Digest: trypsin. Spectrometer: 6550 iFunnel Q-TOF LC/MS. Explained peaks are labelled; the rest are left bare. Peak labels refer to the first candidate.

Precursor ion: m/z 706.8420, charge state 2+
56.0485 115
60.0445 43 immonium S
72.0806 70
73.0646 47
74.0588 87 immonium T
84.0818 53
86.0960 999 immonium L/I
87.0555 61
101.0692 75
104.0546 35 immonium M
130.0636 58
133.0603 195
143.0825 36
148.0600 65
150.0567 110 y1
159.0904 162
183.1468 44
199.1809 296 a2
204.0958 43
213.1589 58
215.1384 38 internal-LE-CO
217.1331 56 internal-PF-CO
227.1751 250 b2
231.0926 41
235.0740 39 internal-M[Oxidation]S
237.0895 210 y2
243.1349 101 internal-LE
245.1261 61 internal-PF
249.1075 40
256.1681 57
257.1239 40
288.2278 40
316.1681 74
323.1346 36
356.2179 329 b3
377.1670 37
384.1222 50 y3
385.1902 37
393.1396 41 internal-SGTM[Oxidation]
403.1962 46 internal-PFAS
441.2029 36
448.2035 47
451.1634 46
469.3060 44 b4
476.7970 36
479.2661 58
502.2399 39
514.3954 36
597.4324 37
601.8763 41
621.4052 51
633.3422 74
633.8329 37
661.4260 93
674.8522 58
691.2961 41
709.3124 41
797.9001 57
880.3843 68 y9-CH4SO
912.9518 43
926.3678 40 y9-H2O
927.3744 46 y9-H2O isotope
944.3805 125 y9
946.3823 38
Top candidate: ILELPFASGTM[Oxidation]SM (prob. 98%)
Modifications: oxidation on M11
Molecular formula: C62H101N13O20S2
Explained intensity: 57%
Backbone bonds with an ion: 6 of 12
Measured neutral mass: 1411.669 Da
Order not shown by the fragments: P5-T10